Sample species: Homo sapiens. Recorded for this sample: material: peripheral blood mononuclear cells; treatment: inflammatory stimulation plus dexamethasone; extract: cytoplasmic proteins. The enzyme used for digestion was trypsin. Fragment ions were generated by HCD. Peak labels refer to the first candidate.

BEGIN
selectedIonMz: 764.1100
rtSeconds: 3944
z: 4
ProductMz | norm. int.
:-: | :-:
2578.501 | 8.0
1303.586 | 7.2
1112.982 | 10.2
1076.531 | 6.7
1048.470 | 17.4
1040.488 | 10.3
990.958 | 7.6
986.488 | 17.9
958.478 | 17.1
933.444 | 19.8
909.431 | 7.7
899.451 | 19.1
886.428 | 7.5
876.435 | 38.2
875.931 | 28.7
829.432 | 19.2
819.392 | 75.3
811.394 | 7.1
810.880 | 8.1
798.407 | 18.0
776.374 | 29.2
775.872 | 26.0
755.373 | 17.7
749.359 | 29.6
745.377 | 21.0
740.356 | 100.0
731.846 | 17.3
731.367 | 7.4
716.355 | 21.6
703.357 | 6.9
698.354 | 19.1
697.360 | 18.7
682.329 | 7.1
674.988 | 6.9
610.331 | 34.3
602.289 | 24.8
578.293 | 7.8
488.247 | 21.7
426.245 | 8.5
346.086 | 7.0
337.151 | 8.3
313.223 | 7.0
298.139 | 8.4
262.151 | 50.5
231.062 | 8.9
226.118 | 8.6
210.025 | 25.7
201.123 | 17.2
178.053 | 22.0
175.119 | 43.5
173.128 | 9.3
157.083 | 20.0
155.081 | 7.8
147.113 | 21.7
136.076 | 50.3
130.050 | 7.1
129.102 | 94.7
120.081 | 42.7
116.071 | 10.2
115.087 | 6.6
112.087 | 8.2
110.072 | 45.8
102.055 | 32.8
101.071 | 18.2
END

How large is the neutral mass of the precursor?
3052.411 Da, from (m/z − 1.00728) × 4.

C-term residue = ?
Arginine (R)

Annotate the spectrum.
175.119 (y1 +R), 262.151 (y2 +S), 488.247 (y4 +PE), 602.289 (y5 +N), 749.359 (y6 +F), 886.428 (y7 +H), 1040.488 (y9 +PG), 740.356 (y13^2+), 775.872 (y14^2+ +A), 819.392 (y15^2+ +S), 875.931 (y16^2+ +L), 933.444 (y17^2+ +D), 990.958 (y18^2+ +D), 1048.470 (y19^2+ +N(+0.98)), 1112.982 (y20^2+ +E), 313.223 (b3 +KAL), 716.355 (b7), 829.432 (b8 +L), 958.478 (b9 +E), 731.846 (y13-17^2+), 810.880 (y15-17^2+), 698.354 (b7-18), 155.081 (internal-PG), 173.128 (internal-SL-28), 201.123 (internal-SL), 226.118 (internal-APG), 231.062 (internal-N(+0.98)D), 346.086 (internal-N(+0.98)DD), 102.055 (immonium E), 110.072 (immonium H), 112.087 (immonium R-17), 120.081 (immonium F), 776.374 (y14^2+ 13C), 876.435 (y16^2+ 13C)

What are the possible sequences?
1. KALDSNSLEN(+0.98)DDLSAPGREPGHFNPESR | 99%

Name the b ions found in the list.
b3, b7, b8 and b9.

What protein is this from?
Leucine-rich repeat flightless-interacting protein 1 (LRRFIP1, Q32MZ4), residues 762 to 789.

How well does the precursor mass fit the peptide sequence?
m/z calculated: 764.1103. Resulting error: -0.4 ppm.

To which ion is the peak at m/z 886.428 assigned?
The identity of the m/z 886.428 peak is y7: the last 7 residues (HFNPESR), charge 1+.